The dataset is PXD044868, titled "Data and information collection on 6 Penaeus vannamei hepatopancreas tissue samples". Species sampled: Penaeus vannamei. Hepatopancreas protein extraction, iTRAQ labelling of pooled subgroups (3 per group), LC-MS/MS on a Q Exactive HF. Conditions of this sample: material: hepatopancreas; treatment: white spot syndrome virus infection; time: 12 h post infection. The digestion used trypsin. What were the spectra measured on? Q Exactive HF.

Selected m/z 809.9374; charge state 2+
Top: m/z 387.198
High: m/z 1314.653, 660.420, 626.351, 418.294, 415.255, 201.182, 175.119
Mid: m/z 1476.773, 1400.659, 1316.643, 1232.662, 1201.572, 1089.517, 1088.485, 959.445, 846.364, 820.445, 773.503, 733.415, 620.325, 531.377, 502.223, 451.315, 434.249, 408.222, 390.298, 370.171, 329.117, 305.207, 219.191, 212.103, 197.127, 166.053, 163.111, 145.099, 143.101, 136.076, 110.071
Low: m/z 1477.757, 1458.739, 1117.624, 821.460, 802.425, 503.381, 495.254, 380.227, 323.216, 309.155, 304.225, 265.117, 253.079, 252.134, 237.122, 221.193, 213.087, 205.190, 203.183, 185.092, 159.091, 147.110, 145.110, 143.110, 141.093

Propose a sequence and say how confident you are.
(+304.21)-LLELTNEDPDR (99%)

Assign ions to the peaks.
387.198 y3, 175.119 y1, 418.294 b1, 660.420 b3, 1232.662 b8, 1201.572 y10, 531.377 b2, 370.171 y3-NH3, 959.445 y8, 1088.485 y9, 390.298 a1, 773.503 b4, 846.364 y7, 502.223 y4, 503.381 a2, 213.087 int DP, 1117.624 b7, 185.092 int DP-CO

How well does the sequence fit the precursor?
The mass error is +5.3 ppm, as the calculated m/z is 809.9331.

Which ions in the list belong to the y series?
y1, y3, y4, y7, y8, y9 and y10.